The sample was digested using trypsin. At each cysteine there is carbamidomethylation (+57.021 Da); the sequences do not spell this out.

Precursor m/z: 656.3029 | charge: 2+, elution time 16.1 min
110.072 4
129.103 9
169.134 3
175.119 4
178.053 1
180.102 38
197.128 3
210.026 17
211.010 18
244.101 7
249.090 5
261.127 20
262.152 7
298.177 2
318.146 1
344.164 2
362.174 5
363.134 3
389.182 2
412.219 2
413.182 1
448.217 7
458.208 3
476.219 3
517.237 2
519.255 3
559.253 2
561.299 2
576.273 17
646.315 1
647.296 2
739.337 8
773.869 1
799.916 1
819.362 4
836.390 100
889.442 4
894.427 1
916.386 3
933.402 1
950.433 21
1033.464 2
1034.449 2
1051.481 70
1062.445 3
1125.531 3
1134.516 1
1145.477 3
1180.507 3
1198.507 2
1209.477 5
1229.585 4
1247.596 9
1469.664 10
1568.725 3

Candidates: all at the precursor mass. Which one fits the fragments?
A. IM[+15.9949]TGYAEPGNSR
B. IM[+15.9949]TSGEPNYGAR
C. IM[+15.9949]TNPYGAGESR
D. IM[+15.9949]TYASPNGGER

Option C, IM[+15.9949]TNPYGAGESR.

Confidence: very high, 99%
Fragment annotation: 175.119 -> y1, 197.128 -> b2-CH4SO, 249.090 -> internal-M[+15.9949]T, 261.127 -> b2, 262.152 -> y2, 298.177 -> b3-CH4SO, 318.146 -> internal-PYG, 344.164 -> b3-H2O, 362.174 -> b3, 363.134 -> internal-M[+15.9949]TN, 389.182 -> internal-PYGA, 412.219 -> b4-CH4SO, 448.217 -> y4, 458.208 -> b4-H2O, 476.219 -> b4, 517.237 -> y10-H2O 2+, 519.255 -> y5, 559.253 -> y6-NH3, 576.273 -> y6, 647.296 -> precursor-H2O 2+, 739.337 -> y7, 819.362 -> y8-NH3, 836.390 -> y8, 933.402 -> y9-NH3, 950.433 -> y9, 1033.464 -> y10-H2O, 1034.449 -> y10-NH3, 1051.481 -> y10, 1134.516 -> y11-CH4SO, 1180.507 -> y11-H2O, 1198.507 -> y11